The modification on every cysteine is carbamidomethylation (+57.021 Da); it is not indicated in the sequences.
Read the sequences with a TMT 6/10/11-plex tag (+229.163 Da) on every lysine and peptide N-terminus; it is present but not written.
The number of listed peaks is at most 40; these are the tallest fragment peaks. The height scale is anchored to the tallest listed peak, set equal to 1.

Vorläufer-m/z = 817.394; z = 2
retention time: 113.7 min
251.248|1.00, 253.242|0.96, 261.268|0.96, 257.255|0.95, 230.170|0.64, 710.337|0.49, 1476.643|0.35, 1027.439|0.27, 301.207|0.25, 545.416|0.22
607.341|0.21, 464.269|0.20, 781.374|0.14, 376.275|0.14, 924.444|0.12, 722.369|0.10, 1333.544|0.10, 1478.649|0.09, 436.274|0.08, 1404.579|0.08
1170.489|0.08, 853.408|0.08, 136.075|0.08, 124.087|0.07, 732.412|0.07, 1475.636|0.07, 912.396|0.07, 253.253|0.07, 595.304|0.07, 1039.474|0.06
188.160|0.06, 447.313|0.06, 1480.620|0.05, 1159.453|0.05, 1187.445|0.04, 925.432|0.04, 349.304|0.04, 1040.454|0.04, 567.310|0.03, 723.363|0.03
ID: AYMDAMDCAK (0.99)
Molecular formula: C63[13C]8H114N14[15N]2O21S3
Calculated monoisotopic mass: 1632.7716 Da
Explained intensity: 36%
Backbone bonds with an ion: 9 of 9
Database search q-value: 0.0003
Protein match: 14-3-3 protein epsilon (MGAL_10B073787, A0A8B6CCD5)
Protein positions: 156-165
Organism: Mytilus galloprovincialis
Observed mass: 1632.773 Da
Stretches of unproven order: none
Fragment annotation: 376.275: y1+ +K, 447.313: y2+ +A, 607.341: y3+ +C, 722.369: y4+ +D, 853.408: y5+ +M, 924.444: y6+ +A, 1039.474: y7+ +D, 301.207: b1+ +A, 464.269: b2+ +Y, 595.304: b3+ +M, 710.337: b4+ +D, 781.374: b5+ +A, 1027.439: b7+ +MD, 436.274: a2+, 567.310: a3+, 136.075: imm. Y, 230.170: intact tag

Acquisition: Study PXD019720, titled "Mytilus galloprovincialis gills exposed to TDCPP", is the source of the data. Sample origin: Mytilus galloprovincialis. The sample: run type: fraction series; material: gills; mixed conditions: control, solvent control (acetone) and TDCPP 10 µg/L at 7 and 28 days; extract: high pH reversed-phase peptide fraction; fraction: fraction 4. Digestion enzyme: trypsin. For these measurements the instrument was LTQ Orbitrap Elite.